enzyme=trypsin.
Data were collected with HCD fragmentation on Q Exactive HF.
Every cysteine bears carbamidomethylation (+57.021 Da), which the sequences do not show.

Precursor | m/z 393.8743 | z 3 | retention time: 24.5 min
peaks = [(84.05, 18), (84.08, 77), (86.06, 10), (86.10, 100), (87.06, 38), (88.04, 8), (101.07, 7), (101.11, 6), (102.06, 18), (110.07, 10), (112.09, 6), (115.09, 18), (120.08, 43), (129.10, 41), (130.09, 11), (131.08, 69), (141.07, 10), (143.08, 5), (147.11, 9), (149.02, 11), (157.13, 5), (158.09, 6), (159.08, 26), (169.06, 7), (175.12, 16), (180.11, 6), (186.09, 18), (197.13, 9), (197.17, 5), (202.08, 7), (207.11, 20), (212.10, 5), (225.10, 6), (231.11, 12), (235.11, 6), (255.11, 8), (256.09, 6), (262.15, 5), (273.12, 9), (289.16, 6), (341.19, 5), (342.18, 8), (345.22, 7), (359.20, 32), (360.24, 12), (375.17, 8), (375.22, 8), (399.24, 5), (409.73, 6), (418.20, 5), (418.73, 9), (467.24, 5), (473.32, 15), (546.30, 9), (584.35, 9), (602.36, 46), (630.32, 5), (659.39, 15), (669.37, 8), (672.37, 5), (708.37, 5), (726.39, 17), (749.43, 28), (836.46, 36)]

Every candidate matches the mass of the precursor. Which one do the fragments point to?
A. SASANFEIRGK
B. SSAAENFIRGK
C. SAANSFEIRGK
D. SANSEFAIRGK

The answer is C. Matched b and y ions per candidate: 7 for A, 3 for B, 9 for C and 5 for D.

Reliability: firm
Assigned peaks: imm. E-H2O (84.05); imm. K-NH3 (84.08); imm. L/I (86.10); imm. N (87.06); imm. K (101.11); imm. E (102.06); imm. R-NH3 (112.09); AA-CO internal (115.09); imm. F (120.08); y1-H2O (129.10); y1-NH3 (130.09); a2 (131.08); b2-H2O (141.07); AA internal (143.08); y1 (147.11); AN-CO internal (158.09); b2 (159.08); AN internal (186.09); NS internal (202.08); SF-CO internal (207.11); b3-H2O (212.10); SF internal (235.11); ANS-H2O internal (255.11); ANS internal (273.12); y3 (360.24); y6++ (375.22); EIR internal (399.24); y7-H2O++ (409.73); y7++ (418.73); y8-NH3++ (467.24); y4 (473.32); y5-H2O (584.35); y5 (602.36); y6 (749.43); y7 (836.46)